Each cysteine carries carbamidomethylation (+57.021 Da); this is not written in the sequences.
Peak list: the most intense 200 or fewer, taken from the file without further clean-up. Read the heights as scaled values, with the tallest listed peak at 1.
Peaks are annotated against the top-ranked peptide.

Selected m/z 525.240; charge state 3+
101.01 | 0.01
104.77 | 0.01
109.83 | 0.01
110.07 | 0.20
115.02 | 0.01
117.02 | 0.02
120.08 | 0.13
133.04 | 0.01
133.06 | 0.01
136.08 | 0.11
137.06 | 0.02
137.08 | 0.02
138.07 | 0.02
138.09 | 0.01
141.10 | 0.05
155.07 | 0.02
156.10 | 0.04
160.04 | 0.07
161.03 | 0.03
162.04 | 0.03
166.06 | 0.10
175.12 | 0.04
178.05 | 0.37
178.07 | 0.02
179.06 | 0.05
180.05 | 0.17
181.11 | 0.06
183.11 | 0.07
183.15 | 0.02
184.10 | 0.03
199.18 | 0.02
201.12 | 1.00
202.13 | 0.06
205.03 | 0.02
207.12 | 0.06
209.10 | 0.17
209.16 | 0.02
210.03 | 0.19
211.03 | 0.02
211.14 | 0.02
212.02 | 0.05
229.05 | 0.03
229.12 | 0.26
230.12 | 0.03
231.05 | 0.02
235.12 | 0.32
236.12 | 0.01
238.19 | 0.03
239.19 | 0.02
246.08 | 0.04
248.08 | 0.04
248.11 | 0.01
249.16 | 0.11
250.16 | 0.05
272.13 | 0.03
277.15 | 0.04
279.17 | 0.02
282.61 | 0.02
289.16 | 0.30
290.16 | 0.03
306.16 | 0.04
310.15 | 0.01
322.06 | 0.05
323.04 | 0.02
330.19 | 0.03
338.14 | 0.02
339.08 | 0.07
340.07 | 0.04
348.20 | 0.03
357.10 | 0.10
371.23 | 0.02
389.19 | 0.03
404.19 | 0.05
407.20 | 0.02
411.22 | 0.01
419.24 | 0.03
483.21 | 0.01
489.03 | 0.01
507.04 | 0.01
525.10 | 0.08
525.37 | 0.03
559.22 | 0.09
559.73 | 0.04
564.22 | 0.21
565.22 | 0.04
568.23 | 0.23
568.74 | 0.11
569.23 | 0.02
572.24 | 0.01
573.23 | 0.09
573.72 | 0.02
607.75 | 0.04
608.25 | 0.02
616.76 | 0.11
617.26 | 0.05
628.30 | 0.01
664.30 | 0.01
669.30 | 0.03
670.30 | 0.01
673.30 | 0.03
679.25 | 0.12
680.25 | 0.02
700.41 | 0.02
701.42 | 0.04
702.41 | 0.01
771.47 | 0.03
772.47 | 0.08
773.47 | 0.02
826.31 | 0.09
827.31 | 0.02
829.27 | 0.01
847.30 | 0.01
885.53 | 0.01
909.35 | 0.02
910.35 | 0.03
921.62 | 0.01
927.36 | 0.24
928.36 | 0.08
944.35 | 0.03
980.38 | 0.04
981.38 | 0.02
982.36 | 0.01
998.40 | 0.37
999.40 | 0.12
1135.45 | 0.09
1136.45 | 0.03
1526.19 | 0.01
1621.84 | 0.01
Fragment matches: y1 (175.12), y2 (289.16), y3 (404.19), y4 (564.22), y4²⁺ (282.61), y5 (679.25), y6 (826.31), y7 (927.36), y8 (998.40), y9 (1135.45), y9²⁺ (568.23), y10²⁺ (616.76), y11²⁺ (673.30), b2 (229.12), y2-NH3 (272.13), y7-H2O (909.35), y9-H2O²⁺ (559.22), y10-H2O²⁺ (607.75), y11-H2O²⁺ (664.30), a2 (201.12), internal HA-CO (181.11), internal LP-CO (183.15), internal PH-CO (207.12), internal HA (209.10), internal LP (211.14), internal PH (235.12), internal PHA (306.16), internal HAT (310.15), internal LPH (348.20), internal LPHA (419.24), internal PHATFD (669.30), imm H (110.07), imm F (120.08), imm C(cam) (133.04), a2 13C (202.13), b2 13C (230.12), internal PH 13C (236.12), y2 13C (290.16), y9-H2O²⁺ 13C (559.73), y4 13C (565.22), y9²⁺ 13C (568.74), y9²⁺ 13C2 (569.23), y10-H2O²⁺ 13C (608.25), y10²⁺ 13C (617.26), internal PHATFD 13C (670.30), y5 13C (680.25), y6 13C (827.31), y7-H2O 13C (910.35), y7 13C (928.36), y8 13C (999.40), y9 13C (1136.45)
Candidate peptides:
- DLLPHATFDCDNR 99%
Elemental formula: C66H100N20O23S; Calculated monoisotopic mass: 1572.6991 Da; Share of listed intensity explained: 63%; Bonds covered: 11 of 12; Measured neutral mass: 1572.698 Da; Order taken from the database: D1-L2

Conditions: Enzyme: trypsin. The spectra come from Q Exactive, and fragmentation was by HCD.